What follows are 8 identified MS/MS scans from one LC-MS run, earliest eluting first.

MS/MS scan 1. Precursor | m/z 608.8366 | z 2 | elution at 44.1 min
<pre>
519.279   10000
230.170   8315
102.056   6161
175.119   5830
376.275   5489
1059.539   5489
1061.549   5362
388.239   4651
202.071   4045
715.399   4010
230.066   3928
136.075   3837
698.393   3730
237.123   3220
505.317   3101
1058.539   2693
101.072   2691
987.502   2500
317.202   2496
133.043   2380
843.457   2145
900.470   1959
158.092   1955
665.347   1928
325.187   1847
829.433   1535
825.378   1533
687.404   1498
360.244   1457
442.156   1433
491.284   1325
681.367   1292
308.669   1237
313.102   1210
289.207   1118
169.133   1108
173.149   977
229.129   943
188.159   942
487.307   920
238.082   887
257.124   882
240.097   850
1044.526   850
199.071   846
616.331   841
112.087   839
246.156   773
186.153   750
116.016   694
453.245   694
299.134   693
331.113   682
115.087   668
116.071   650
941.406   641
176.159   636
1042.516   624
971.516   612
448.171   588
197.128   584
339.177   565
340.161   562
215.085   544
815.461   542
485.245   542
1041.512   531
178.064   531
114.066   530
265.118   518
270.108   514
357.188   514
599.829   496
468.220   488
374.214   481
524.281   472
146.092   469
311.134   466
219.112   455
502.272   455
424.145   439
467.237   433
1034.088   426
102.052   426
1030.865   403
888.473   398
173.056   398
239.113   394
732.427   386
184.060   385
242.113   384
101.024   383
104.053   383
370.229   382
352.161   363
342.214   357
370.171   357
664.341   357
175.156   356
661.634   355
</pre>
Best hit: [TMT6plex]-SAMPVQQAR
Probability correct: 0.99
Peak labels:
b3: 519.279
whole tag: 230.170
y1: 175.119
b2: 388.239
b5: 715.399
y6: 698.393
Q immonium: 101.072
b1: 317.202
b6: 843.457
y8: 900.470
y1-NH3: 158.092
int(PVQ): 325.187
y7: 829.433
a5: 687.404
a2: 360.244
a3: 491.284
y6-NH3: 681.367
a1: 289.207
y2-NH3: 229.129
b4: 616.331
R-NH3 immonium: 112.087
y2: 246.156
int(PVQQ): 453.245
b7: 971.516
a6: 815.461
y4-NH3: 485.245
y3-NH3: 357.188
precursor-H2O^2: 599.829
y3: 374.214
int(PVQQA): 524.281
y4: 502.272
M immonium: 104.053
b2-H2O: 370.229

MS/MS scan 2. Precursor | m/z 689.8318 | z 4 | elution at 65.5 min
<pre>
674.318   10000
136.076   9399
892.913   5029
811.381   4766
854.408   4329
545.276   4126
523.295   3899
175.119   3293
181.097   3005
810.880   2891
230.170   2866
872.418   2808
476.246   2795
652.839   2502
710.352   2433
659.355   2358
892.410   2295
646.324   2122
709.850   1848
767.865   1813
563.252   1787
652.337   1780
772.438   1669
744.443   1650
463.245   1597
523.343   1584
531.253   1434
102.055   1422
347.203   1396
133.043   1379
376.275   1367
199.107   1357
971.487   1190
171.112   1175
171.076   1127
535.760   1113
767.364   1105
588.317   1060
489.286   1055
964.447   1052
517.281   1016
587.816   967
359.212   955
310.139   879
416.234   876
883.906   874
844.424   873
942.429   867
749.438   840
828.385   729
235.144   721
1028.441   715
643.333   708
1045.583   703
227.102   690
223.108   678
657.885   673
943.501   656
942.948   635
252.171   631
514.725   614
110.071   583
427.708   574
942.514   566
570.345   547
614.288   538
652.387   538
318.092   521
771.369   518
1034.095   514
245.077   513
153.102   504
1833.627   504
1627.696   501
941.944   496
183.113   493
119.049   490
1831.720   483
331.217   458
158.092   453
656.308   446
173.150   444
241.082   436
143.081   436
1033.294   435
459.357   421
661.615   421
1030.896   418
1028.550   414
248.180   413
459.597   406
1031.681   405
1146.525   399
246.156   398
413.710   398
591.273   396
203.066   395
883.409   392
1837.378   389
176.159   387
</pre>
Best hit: [TMT6plex]-EGEEPTVYSDDEEPK[TMT6plex]DETAR selected as M+2
Probability correct: 0.99
Peak labels:
b4: 674.318
Y immonium: 136.076
y13^2 13C: 892.913
y12^2 13C: 811.381
b6-H2O: 854.408
b3: 545.276
y7^2: 523.295
y1: 175.119
int(PT-H2O): 181.097
y12^2: 810.880
whole tag: 230.170
b6: 872.418
y4: 476.246
y9^2 13C: 652.839
y10^2 13C: 710.352
y13^2: 892.410
a4: 646.324
y10^2: 709.850
y11^2 13C: 767.865
y9^2: 652.337
E immonium: 102.055
y3: 347.203
int(PT): 199.107
b7: 971.487
int(PT-CO): 171.112
y11^2: 767.364
y8^2 13C: 588.317
a3: 517.281
y8^2: 587.816
b1: 359.212
b2: 416.234
y13-NH3^2: 883.906
a6: 844.424
y9-H2O^2: 643.333
y7: 1045.583
int(EP): 227.102
int(PK[TMT6plex]D): 570.345
int(SDD): 318.092
b5: 771.369
int(DE): 245.077
y14^2: 941.944
a1: 331.217
y1-NH3: 158.092
b4-H2O: 656.308
y7-NH3: 1028.550
y2: 246.156
y5: 591.273
int(SD): 203.066
y13-H2O^2: 883.409

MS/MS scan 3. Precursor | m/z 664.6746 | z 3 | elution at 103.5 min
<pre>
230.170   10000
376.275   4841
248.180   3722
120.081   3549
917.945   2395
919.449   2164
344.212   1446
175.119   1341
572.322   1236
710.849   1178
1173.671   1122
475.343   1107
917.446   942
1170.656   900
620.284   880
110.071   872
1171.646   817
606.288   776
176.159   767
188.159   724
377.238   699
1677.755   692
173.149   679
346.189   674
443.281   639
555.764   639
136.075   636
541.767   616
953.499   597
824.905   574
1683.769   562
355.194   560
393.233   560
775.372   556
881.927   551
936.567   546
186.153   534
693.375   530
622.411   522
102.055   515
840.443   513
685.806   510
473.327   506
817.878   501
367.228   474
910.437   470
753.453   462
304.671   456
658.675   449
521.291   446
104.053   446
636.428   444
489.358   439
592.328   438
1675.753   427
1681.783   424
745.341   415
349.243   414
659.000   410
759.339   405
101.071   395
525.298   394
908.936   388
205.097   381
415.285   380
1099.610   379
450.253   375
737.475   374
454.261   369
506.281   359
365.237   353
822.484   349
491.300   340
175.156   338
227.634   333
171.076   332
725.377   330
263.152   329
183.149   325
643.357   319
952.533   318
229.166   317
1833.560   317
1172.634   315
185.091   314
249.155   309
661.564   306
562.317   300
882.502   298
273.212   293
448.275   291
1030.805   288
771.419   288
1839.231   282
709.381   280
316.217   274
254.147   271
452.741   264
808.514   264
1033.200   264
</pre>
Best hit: [TMT6plex]-NVEAQSTEEMFVK[TMT6plex] + a sodium ion in place of a proton (+21.982 Da) (site open)
Probability correct: 0.90
Peak labels:
whole tag: 230.170
y1: 376.275
F immonium: 120.081
b1: 344.212
b3: 572.322
y10^2: 710.849
y2: 475.343
b2: 443.281
y12^2: 824.905
y11^2: 775.372
y3: 622.411
E immonium: 102.055
b6-H2O: 840.443
y4: 753.453
precursor-H2O^3: 658.675
M immonium: 104.053
precursor-NH3^3: 659.000
Q immonium: 101.071
a2: 415.285
b4: 643.357
y5: 882.502
b5: 771.419
a1: 316.217

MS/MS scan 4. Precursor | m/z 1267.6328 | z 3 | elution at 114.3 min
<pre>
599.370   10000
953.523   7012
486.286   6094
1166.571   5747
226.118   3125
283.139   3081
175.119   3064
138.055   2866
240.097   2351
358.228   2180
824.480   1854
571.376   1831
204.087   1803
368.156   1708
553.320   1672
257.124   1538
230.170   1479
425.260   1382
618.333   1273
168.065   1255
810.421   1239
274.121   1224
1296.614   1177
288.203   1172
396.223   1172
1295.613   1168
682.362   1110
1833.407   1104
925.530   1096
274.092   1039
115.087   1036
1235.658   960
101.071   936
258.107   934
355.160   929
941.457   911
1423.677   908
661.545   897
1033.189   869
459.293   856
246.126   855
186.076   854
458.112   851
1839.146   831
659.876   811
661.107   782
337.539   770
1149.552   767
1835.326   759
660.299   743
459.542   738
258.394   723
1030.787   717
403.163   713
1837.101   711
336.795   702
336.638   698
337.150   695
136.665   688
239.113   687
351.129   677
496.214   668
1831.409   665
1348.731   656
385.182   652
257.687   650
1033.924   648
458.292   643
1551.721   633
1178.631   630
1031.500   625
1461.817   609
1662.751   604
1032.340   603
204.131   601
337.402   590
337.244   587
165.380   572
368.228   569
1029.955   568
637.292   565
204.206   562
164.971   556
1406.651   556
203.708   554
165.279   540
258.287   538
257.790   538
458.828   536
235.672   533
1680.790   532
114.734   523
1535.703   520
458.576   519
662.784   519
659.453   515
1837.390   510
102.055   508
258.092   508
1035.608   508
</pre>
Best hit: [TMT6plex]-QQLPQEPQGLLC[Carbamidomethyl]LEQQQQQEPQMQEQHLR selected as M+2
Probability correct: 0.95
Peak labels:
b3: 599.370
b6: 953.523
b2: 486.286
y9: 1166.571
int(PQ): 226.118
int(PQG): 283.139
y1: 175.119
int(QE-H2O): 240.097
b1: 358.228
b5: 824.480
a3: 571.376
y4: 553.320
int(QQ): 257.124
whole tag: 230.170
y3: 425.260
y6: 810.421
int(LC[Carbamidomethyl]): 274.121
y10 13C: 1296.614
y2: 288.203
int(PQGL): 396.223
y10: 1295.613
y5: 682.362
a6: 925.530
b9: 1235.658
Q immonium: 101.071
int(QE): 258.107
int(PQE): 355.160
y7: 941.457
y11: 1423.677
int(LC[Carbamidomethyl]-CO): 246.126
y9-NH3: 1149.552
int(C[Carbamidomethyl]LE): 403.163
int(PQE-H2O): 337.150
b10: 1348.731
int(QQQ): 385.182
a2: 458.292
y12: 1551.721
b8: 1178.631
b11: 1461.817
y13-NH3: 1662.751
int(PQEPQG): 637.292
y11-NH3: 1406.651
E immonium: 102.055

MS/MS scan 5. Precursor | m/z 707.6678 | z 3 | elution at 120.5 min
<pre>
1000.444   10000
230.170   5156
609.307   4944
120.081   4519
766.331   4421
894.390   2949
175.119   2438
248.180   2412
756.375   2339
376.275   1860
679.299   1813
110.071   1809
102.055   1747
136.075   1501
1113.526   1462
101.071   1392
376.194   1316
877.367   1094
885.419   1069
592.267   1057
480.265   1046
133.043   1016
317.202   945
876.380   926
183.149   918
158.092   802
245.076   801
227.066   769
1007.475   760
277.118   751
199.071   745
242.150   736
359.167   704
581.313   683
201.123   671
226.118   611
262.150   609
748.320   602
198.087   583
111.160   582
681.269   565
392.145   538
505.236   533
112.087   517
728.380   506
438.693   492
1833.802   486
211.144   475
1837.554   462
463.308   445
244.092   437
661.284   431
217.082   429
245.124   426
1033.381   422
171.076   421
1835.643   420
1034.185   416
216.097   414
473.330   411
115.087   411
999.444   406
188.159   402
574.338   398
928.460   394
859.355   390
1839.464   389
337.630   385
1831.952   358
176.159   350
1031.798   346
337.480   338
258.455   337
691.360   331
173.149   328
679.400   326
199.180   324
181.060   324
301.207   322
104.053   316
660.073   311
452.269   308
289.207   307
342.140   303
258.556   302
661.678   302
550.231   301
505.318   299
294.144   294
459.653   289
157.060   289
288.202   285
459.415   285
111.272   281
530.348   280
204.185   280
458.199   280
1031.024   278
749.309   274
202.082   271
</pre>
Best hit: [TMT6plex]-SYEFEDLLQSSSENSR selected as M+1
Probability correct: 0.99
Peak labels:
b6: 1000.444
whole tag: 230.170
b3: 609.307
F immonium: 120.081
y7: 766.331
y8: 894.390
y1: 175.119
b4: 756.375
y6: 679.299
E immonium: 102.055
Y immonium: 136.075
b7: 1113.526
Q immonium: 101.071
y3: 376.194
y8-NH3: 877.367
b5: 885.419
y5: 592.267
b2: 480.265
b1: 317.202
y8-H2O: 876.380
y1-NH3: 158.092
int(ED): 245.076
int(ED-H2O): 227.066
y9: 1007.475
int(EF): 277.118
int(SE-H2O): 199.071
int(LQ): 242.150
y3-NH3: 359.167
a3: 581.313
y2: 262.150
y7-H2O: 748.320
int(QS-H2O): 198.087
int(FED): 392.145
y4: 505.236
R-NH3 immonium: 112.087
a4: 728.380
y8-H2O^2: 438.693
int(EN): 244.092
y6-H2O: 661.284
int(SE): 217.082
y2-NH3: 245.124
int(QS): 216.097
a2: 452.269
a1: 289.207
y7-NH3: 749.309
int(NS): 202.082

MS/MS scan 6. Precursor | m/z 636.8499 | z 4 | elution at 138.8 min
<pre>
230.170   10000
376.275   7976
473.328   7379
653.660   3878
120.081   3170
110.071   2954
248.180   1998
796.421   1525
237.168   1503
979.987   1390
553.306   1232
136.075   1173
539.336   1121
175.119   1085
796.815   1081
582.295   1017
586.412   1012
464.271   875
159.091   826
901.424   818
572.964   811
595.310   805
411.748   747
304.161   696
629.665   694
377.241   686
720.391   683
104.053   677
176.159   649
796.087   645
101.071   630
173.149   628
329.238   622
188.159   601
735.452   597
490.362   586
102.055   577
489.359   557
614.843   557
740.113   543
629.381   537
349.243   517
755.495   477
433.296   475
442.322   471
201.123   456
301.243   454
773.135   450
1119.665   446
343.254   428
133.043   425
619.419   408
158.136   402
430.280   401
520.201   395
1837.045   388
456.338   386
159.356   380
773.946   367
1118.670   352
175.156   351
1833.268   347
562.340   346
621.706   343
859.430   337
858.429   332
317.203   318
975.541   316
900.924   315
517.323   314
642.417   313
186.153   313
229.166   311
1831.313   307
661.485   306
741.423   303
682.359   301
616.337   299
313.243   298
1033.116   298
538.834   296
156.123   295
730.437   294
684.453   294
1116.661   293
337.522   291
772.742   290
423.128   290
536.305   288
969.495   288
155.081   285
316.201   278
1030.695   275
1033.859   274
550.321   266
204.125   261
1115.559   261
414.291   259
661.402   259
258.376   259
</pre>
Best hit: [TMT6plex]-FSMPGFK[TMT6plex]GEGPEVDIPK[TMT6plex] with a sodium ion in place of a proton (+21.982 Da); the site is not settled
Probability correct: 0.90
Peak labels:
whole tag: 230.170
y1: 376.275
y2: 473.328
F immonium: 120.081
y2^2: 237.168
b14^2: 979.987
y8^2: 553.306
y3: 586.412
b2: 464.271
b3: 595.310
b1: 377.241
b9^2: 720.391
M immonium: 104.053
E immonium: 102.055
a1: 349.243
y14^2: 975.541

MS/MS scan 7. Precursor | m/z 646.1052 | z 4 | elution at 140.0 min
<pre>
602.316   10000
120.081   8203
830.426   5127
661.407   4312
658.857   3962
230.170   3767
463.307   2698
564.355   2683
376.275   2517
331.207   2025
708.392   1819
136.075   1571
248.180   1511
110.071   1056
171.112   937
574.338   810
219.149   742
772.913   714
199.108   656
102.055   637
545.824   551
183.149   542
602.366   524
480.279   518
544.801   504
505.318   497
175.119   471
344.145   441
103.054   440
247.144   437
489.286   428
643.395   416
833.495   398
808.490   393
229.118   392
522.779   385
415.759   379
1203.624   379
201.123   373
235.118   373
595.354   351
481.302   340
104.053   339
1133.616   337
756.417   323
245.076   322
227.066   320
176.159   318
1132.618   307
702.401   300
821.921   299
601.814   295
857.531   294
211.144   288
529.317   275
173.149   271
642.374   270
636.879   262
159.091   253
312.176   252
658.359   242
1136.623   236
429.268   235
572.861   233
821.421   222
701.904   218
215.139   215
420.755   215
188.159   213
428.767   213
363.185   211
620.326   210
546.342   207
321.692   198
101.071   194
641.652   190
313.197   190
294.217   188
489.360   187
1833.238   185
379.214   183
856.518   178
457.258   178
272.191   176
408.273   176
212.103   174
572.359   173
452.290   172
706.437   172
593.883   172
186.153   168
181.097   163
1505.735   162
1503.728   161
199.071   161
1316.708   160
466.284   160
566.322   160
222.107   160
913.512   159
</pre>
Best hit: [TMT6plex]-K[TMT6plex]NEEEDIVEDLFPTSK[TMT6plex] selected as M+1
Probability correct: 0.99
Peak labels:
b6^2: 602.316
F immonium: 120.081
b10^2: 830.426
y4: 661.407
b7^2: 658.857
whole tag: 230.170
y2: 463.307
y3: 564.355
y1: 376.275
y4^2: 331.207
b8^2: 708.392
int(PT-CO): 171.112
b9^2: 772.913
int(PT): 199.108
E immonium: 102.055
b4^2: 480.279
b5^2: 544.801
int(VED): 344.145
y4-H2O: 643.395
int(DI): 229.118
b3^2: 415.759
b6: 1203.624
int(DI-CO): 201.123
int(ED): 245.076
int(ED-H2O): 227.066
b10-H2O^2 13C: 821.921
b10-H2O^2: 821.421
y3-H2O: 546.342
b1^2: 294.217
int(PT-H2O): 181.097
b7: 1316.708

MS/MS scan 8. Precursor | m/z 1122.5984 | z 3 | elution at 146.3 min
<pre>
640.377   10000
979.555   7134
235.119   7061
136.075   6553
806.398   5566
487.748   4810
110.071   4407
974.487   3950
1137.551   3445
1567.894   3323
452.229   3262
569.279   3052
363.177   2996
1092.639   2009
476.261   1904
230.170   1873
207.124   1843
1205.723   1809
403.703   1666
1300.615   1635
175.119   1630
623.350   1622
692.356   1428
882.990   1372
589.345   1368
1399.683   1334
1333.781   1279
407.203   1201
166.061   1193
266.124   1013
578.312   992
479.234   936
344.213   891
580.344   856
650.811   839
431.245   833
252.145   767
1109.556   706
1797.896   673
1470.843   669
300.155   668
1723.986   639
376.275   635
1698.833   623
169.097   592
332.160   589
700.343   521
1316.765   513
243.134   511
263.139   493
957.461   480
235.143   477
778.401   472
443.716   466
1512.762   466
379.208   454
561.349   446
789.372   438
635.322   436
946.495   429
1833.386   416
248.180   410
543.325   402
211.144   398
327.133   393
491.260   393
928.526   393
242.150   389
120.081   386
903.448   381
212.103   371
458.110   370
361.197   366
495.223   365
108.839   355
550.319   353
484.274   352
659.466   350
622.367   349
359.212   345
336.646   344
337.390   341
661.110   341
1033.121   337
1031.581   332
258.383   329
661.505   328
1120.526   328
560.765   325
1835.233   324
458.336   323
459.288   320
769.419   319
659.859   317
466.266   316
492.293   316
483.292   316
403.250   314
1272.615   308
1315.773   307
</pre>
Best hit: [TMT6plex]-NSFNNPAYYVLEGVPHQLLPLEPPSLAR selected as M+1
Probability correct: 0.99
Peak labels:
y6: 640.377
y9: 979.555
int(PH): 235.119
Y immonium: 136.075
b5: 806.398
H immonium: 110.071
b7: 974.487
b8: 1137.551
y14: 1567.894
int(PHQ): 363.177
y10: 1092.639
int(PHQL): 476.261
whole tag: 230.170
int(PH-CO): 207.124
y11: 1205.723
b9: 1300.615
y1: 175.119
y6-NH3: 623.350
b4: 692.356
int(PHQLL): 589.345
b10: 1399.683
y12: 1333.781
int(HQ): 266.124
b3: 578.312
b1: 344.213
b2: 431.245
a8: 1109.556
b14: 1797.896
y13: 1470.843
int(LEG): 300.155
y16: 1723.986
b13: 1698.833
int(PA): 169.097
int(PAY): 332.160
y12-NH3: 1316.765
int(LE): 243.134
int(YV): 263.139
b7-NH3: 957.461
int(YV-CO): 235.143
a5: 778.401
b11: 1512.762
int(HQL): 379.208
b5-NH3: 789.372
a7: 946.495
y5: 543.325
int(LP): 211.144
int(YY): 327.133
int(QL): 242.150
F immonium: 120.081
b6: 903.448
int(NP): 212.103
int(PAYY): 495.223
a3: 550.319
y6-H2O: 622.367
b8-NH3: 1120.526
y7: 769.419
int(PPSLA): 466.266
int(HQLL): 492.293
a2: 403.250
a9: 1272.615
y12-H2O: 1315.773

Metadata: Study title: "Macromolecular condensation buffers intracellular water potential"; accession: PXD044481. The specimen is from Mus musculus. The sample: material: primary lung fibroblasts; tmt channels: control, hypoosmotic, hyperosmotic, low temperature, high temperature (duplicates) mixed in one run. Proteolysis: trypsin. Fragmentation by HCD; spectra measured on Q Exactive.